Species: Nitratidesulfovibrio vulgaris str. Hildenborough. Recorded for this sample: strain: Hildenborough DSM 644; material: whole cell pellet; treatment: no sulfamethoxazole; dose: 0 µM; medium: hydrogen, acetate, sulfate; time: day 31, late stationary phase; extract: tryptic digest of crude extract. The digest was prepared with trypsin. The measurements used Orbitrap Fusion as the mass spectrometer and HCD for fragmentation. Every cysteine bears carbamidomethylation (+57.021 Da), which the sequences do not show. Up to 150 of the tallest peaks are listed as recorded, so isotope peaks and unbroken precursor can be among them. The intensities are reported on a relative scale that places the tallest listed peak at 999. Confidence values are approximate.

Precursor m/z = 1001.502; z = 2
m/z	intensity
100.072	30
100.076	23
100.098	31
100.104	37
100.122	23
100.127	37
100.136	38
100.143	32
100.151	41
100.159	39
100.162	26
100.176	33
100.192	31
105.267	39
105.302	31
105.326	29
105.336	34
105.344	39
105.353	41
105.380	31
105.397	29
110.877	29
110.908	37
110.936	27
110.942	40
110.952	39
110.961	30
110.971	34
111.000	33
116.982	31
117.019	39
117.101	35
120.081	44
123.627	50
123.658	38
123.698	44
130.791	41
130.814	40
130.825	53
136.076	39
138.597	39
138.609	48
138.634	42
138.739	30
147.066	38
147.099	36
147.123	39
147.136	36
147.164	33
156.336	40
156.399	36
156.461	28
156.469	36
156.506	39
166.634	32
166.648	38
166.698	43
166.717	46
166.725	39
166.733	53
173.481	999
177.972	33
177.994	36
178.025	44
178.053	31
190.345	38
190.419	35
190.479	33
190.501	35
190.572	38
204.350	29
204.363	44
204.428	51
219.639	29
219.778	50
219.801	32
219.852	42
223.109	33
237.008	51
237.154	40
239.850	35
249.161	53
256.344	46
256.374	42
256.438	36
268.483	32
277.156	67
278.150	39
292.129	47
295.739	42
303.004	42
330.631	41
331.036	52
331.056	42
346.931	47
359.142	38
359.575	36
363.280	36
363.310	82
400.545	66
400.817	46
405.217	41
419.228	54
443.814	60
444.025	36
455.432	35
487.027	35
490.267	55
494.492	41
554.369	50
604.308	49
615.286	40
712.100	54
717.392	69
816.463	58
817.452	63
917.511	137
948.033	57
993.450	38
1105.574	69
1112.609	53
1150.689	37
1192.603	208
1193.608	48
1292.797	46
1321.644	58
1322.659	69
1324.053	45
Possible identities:
1. IYSGFIESGMTVLNANTGK | firm
Elemental formula: C88H140N22O29S
Theoretical neutral mass: 2000.9877 Da
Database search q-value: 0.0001
Species: Nitratidesulfovibrio vulgaris
Order not shown by the fragments: I1-Y2, S3-I6, G9-M10, N16-K19
Explained peaks:
419.228  y4
490.267  y5 +A
604.308  y6 +N
717.392  y7 +L
816.463  y8 +V
917.511  y9 +T
1105.574  y11 +GM
1192.603  y12 +S
1321.644  y13 +E
277.156  b2 +IY
249.161  a2
120.081  imm. F
136.076  imm. Y
1193.608  y12 iso1